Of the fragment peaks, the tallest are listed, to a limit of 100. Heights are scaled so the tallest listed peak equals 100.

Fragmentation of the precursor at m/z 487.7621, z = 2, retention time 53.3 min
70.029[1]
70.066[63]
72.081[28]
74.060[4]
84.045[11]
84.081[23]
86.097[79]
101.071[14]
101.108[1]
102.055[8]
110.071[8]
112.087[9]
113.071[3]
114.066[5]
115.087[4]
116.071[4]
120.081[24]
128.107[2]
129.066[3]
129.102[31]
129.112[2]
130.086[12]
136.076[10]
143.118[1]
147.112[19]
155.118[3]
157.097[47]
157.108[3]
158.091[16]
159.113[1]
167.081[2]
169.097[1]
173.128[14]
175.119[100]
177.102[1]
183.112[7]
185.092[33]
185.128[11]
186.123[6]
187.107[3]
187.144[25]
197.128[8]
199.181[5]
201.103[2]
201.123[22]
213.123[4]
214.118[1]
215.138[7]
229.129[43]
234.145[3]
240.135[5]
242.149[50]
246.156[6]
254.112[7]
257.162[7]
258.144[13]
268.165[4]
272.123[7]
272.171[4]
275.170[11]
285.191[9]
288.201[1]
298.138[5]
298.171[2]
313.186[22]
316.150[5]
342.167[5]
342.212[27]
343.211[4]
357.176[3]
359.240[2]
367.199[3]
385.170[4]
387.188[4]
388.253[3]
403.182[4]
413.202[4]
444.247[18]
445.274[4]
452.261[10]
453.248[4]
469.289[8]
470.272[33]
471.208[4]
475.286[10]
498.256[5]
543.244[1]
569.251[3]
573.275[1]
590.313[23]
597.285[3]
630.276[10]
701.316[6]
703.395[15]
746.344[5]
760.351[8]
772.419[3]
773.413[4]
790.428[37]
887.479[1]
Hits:
#1 SPSIDSIQK (0.99)
Mods: none
Formula: C41H71N11O16
Calculated mass: 973.5080 Da
Explained intensity: 44%
Bonds covered: 8 of 8
Neutral mass: 973.510 Da
Assignments: 147.112 is y1 +K | 275.170 is y2 +Q | 388.253 is y3 +I | 475.286 is y4 +S | 590.313 is y5 +D | 703.395 is y6 +I | 790.428 is y7 +S | 887.479 is y8 +P | 444.247 is y8^2+ | 185.092 is b2 +SP | 272.123 is b3 +S | 129.102 is y1-H2O | 130.086 is y1-NH3 | 257.162 is y2-H2O | 258.144 is y2-NH3 | 772.419 is y7-H2O | 167.081 is b2-H2O | 254.112 is b3-H2O | 367.199 is b4-H2O | 569.251 is b6-H2O | 157.097 is a2 | 298.138 is int. SID-H2O | 316.150 is int. SID | 403.182 is int. SIDS | 413.202 is int. PSID | 70.066 is immonium P | 84.045 is immonium Q-NH3 | 84.081 is immonium K-NH3 | 86.097 is immonium L/I | 101.071 is immonium Q | 101.108 is immonium K

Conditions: Derived from Mus musculus. The sample: material: whole brain lysate immunoprecipitate; treatment: anti-Gαo IP, GDP; dose: 100 µM nucleotide; extract: gel plug in-gel tryptic digest. Proteins were proteolysed with trypsin. Instrument used: Q Exactive Plus.